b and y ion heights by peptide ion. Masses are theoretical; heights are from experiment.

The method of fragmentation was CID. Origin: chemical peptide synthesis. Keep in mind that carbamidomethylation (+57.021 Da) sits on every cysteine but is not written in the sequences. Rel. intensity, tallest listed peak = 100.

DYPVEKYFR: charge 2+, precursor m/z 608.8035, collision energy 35
175.119   1 = y1, 279.098   1 = b2, 307.176   1 = y4^2, 322.187   1 = y2, 371.698   1 = y5^2,
376.150   1 = b3, 421.232   2 = y6^2, 448.213   1 = b7^2, 469.758   100 = y7^2, 475.219   1 = b4,
485.251   5 = y3, 551.290   71 = y8^2, 604.261   1 = b5, 613.346   3 = y4, 732.356   1 = b6,
742.388   11 = y5, 841.457   5 = y6, 895.420   1 = b7, 938.509   14 = y7, 1042.488   1 = b8

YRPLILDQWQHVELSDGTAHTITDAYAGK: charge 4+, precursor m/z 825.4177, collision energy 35
255.140   1 = y5^2, 275.171   5 = y3, 320.172   12 = b2, 322.200   1 = b5^2, 378.742   1 = b6^2,
383.196   1 = y11^3, 416.879   3 = y12^3, 417.224   3 = b3, 436.255   3 = b7^2, 438.235   10 = y4,
470.243   5 = y9^2, 474.228   5 = y14^3, 484.258   3 = b11^3, 500.285   4 = b8^2, 509.272   32 = y5,
517.281   4 = b12^3, 530.309   19 = b4, 538.772   19 = y10^2, 560.295   2 = b13^3, 574.291   7 = y11^2,
593.324   8 = b9^2, 624.299   9 = y6, 627.000   6 = b15^3, 643.393   17 = b5, 653.325   44 = y13^2,
657.354   11 = b10^2, 665.343   6 = b16^3, 684.350   11 = b17^3, 705.343   15 = y20^3, 725.346   58 = y7,
741.711   14 = b19^3, 754.355   48 = y15^2, 756.477   23 = b6, 767.370   24 = y21^3, 775.417   65 = b12^2,
787.398   67 = b20^3, 810.056   53 = y22^3, 810.897   72 = y16^2, 821.080   1 = b21^3, 838.430   37 = y8,
839.939   39 = b13^2, 848.398   23 = y23^3, 858.775   9 = b22^3, 871.504   70 = b7, 875.418   62 = y17^2,
886.093   28 = y24^3, 892.457   19 = b23^3, 896.481   39 = b14^2, 923.787   6 = y25^3, 924.952   39 = y18^2,
930.800   68 = b24^3, 939.478   74 = y9, 954.479   40 = b25^3, 961.482   9 = y26^3, 993.482   100 = y19^2,
993.833   100 = y27^3, 997.510   91 = b16^2, 999.562   42 = b8, 1026.021   14 = b17^2, 1032.512   25 = b27^3,
1045.867   35 = y28^3, 1051.519   38 = b28^3, 1057.511   15 = y20^2, 1076.537   33 = y10, 1076.545   33 = b18^2,
1112.063   44 = b19^2, 1147.574   8 = y11, 1150.551   14 = y21^2, 1180.593   15 = b20^2, 1185.641   21 = b9,
1214.580   3 = y22^2, 1248.622   2 = y12, 1287.659   2 = b22^2, 1305.643   9 = y13, 1313.700   31 = b10,
1420.670   1 = y14, 1450.759   3 = b11, 1507.702   1 = y15, 1568.297   1 = y28^2, 1576.775   1 = b28^2,
1620.786   1 = y16

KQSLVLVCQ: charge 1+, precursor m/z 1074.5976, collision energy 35
307.107   1 = y2, 344.193   1 = b3, 406.175   2 = y3, 457.277   2 = b4, 519.260   2 = y4,
556.345   19 = b5, 618.328   3 = y5, 669.429   26 = b6, 731.412   1 = y6, 768.498   100 = b7,
818.444   3 = y7, 928.528   50 = b8, 946.503   9 = y8

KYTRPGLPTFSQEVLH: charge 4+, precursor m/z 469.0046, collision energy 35
156.077   7 = y1, 183.776   1 = b4^3, 197.110   1 = b3^2, 216.127   5 = b5^3, 235.134   1 = b6^3,
249.140   2 = y4^2, 269.161   7 = y2, 272.829   1 = b7^3, 275.161   1 = b4^2, 292.166   1 = b2,
305.180   1 = b8^3, 313.169   14 = y5^2, 323.687   3 = b5^2, 338.863   2 = b9^3, 352.198   1 = b6^2,
356.685   27 = y6^2, 368.229   29 = y3, 387.885   3 = b10^3, 393.213   1 = b3, 408.740   7 = b7^2,
416.896   54 = b11^3, 430.219   6 = y7^2, 457.266   5 = b8^2, 494.268   1 = y13^3, 497.272   75 = y4,
502.596   57 = b13^3, 507.790   28 = b9^2, 527.951   1 = y14^3, 535.619   7 = b14^3, 549.314   1 = b4,
573.314   8 = b15^3, 581.324   83 = b10^2, 582.305   100 = y15^3, 614.322   1 = y11^2, 624.840   30 = b11^2,
625.330   54 = y5, 646.367   1 = b5, 688.870   23 = b12^2, 703.389   1 = b6, 712.362   11 = y6,
753.391   5 = b13^2, 791.423   1 = y14^2, 802.925   1 = b14^2, 816.473   1 = b7, 859.431   1 = y7,
859.467   1 = b15^2, 913.525   1 = b8, 960.479   1 = y8, 1161.641   1 = b10

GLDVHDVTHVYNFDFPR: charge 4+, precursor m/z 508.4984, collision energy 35
171.113   5 = b2, 175.119   2 = y1, 261.637   1 = b5^2, 272.172   24 = y2, 286.140   2 = b3,
325.495   1 = b9^3, 341.171   5 = y5^2, 358.517   1 = b10^3, 368.685   1 = b7^2, 398.193   1 = y6^2,
412.872   1 = b11^3, 419.209   76 = b8^2, 419.240   76 = y3, 432.544   1 = y10^3, 450.886   6 = b12^3,
465.567   1 = y11^3, 479.725   1 = y7^2, 487.738   2 = b9^2, 499.909   8 = b13^3, 522.267   1 = b5,
529.259   3 = y8^2, 534.267   58 = y4, 537.272   1 = b10^2, 549.595   1 = y13^3, 582.618   2 = y14^3,
597.788   1 = y9^2, 618.804   8 = b11^2, 619.625   5 = b16^3, 637.294   1 = b6, 648.312   1 = y10^2,
658.655   1 = y16^3, 675.826   100 = b12^2, 681.336   2 = y5, 697.846   1 = y11^2, 736.362   1 = b7,
749.360   45 = b13^2, 755.360   1 = y12^2, 795.378   1 = y6, 806.873   48 = b14^2, 823.889   1 = y13^2,
837.410   1 = b8, 873.423   1 = y14^2, 880.407   2 = b15^2, 958.442   1 = y7, 974.469   1 = b9,
1057.510   1 = y8, 1073.537   1 = b10, 1236.601   1 = b11

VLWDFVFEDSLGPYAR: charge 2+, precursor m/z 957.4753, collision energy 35
399.239   2 = b3, 409.219   1 = y3, 439.722   1 = y8^2, 504.243   2 = y9^2, 506.272   53 = y4,
514.266   6 = b4, 563.294   100 = y5, 627.312   3 = y11^2, 661.334   8 = b5, 676.378   17 = y6,
700.846   1 = y12^2, 758.359   1 = y13^2, 760.403   25 = b6, 763.410   17 = y7, 851.399   27 = y14^2,
878.437   27 = y8, 907.471   17 = b7, 1007.479   25 = y9, 1036.514   15 = b8, 1151.541   15 = b9,
1154.548   54 = y10, 1238.573   11 = b10, 1253.616   15 = y11, 1351.657   20 = b11, 1400.684   11 = y12,
1408.678   39 = b12, 1505.731   1 = b13, 1515.711   7 = y13, 1668.794   4 = b14, 1701.791   2 = y14,
1739.832   7 = b15

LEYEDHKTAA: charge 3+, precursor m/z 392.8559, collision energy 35
161.092   1 = y2, 243.134   15 = b2, 262.140   1 = y3, 264.150   3 = y5^2, 321.664   5 = y6^2,
386.185   3 = y7^2, 406.197   1 = b3, 467.717   100 = y8^2, 508.738   2 = b8^2, 527.294   1 = y5,
532.238   29 = y9^2, 535.240   1 = b4, 544.256   3 = b9^2, 642.321   2 = y6, 650.267   1 = b5,
771.363   1 = y7, 787.326   1 = b6, 915.421   1 = b7

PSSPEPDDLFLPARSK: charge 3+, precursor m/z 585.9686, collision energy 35
185.092   3 = b2, 234.145   1 = y2, 272.124   4 = b3, 279.672   10 = y5^2, 336.214   6 = y6^2,
369.177   1 = b4, 390.246   1 = y3, 409.748   4 = y7^2, 461.283   3 = y4, 466.290   12 = y8^2,
498.219   7 = b5, 523.803   8 = y9^2, 558.336   73 = y5, 595.272   1 = b6, 629.843   40 = y11^2,
671.420   16 = y6, 694.364   6 = y12^2, 710.299   3 = b7, 742.891   100 = y13^2, 761.880   1 = b14^2,
786.407   86 = y14^2, 805.396   2 = b15^2, 818.488   8 = y7, 825.326   14 = b8, 829.923   43 = y15^2,
931.572   2 = y8, 938.410   15 = b9, 1046.599   1 = y9, 1085.479   13 = b10, 1161.626   1 = y10,
1198.563   2 = b11, 1258.679   1 = y11

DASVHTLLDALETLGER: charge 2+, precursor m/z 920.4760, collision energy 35
274.103   1 = b3, 304.162   1 = y2, 361.183   8 = y3, 373.172   1 = b4, 419.227   1 = b8^2,
444.743   1 = y8^2, 474.267   6 = y4, 502.256   1 = y9^2, 510.231   18 = b5, 512.259   1 = b10^2,
575.315   28 = y5, 611.278   21 = b6, 615.340   1 = y11^2, 633.322   2 = b12^2, 665.864   1 = y12^2,
683.846   1 = b13^2, 704.357   32 = y6, 724.362   21 = b7, 734.394   69 = y13^2, 740.388   1 = b14^2,
783.928   9 = y14^2, 817.441   23 = y7, 827.444   13 = y15^2, 833.420   1 = b16^2, 837.446   34 = b8,
862.963   43 = y16^2, 888.479   76 = y8, 952.473   40 = b9, 1003.505   87 = y9, 1023.511   19 = b10,
1116.589   100 = y10, 1136.595   20 = b11, 1229.674   77 = y11, 1265.637   20 = b12, 1330.721   92 = y12,
1366.685   5 = b13, 1467.780   40 = y13, 1479.769   6 = b14, 1536.790   2 = b15, 1566.849   1 = y14,
1653.881   1 = y15, 1665.833   6 = b16

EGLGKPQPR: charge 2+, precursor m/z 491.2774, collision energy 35
175.119   2 = y1, 187.071   5 = b2, 249.145   1 = y4^2, 272.172   14 = y2, 300.155   3 = b3,
313.193   2 = y5^2, 341.703   7 = y6^2, 357.177   4 = b4, 398.245   15 = y7^2, 400.230   2 = y3,
404.222   1 = b8^2, 426.756   48 = y8^2, 485.272   3 = b5, 497.283   100 = y4, 582.325   1 = b6,
625.378   8 = y5, 682.399   26 = y6, 710.383   3 = b7, 795.484   1 = y7, 807.436   1 = b8,
852.505   1 = y8

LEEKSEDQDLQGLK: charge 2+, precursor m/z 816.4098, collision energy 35
243.134   4 = b2, 260.197   1 = y2, 317.218   10 = y3, 372.177   6 = b3, 401.227   1 = y7^2,
445.277   5 = y4, 480.219   1 = b8^2, 500.271   7 = b4, 523.262   1 = y9^2, 537.733   1 = b9^2,
558.361   31 = y5, 566.778   1 = y10^2, 587.304   9 = b5, 594.275   1 = b10^2, 630.825   36 = y11^2,
658.304   1 = b11^2, 673.388   12 = y6, 686.815   25 = b12^2, 695.346   83 = y12^2, 716.346   9 = b6,
743.357   3 = b13^2, 759.868   7 = y13^2, 801.446   69 = y7, 831.373   49 = b7, 916.473   28 = y8,
959.432   4 = b8, 1045.516   26 = y9, 1074.459   23 = b9, 1132.548   100 = y10, 1187.543   5 = b10,
1260.643   7 = y11, 1315.601   9 = b11, 1372.623   5 = b12, 1389.686   5 = y12, 1485.707   8 = b13,
1518.728   1 = y13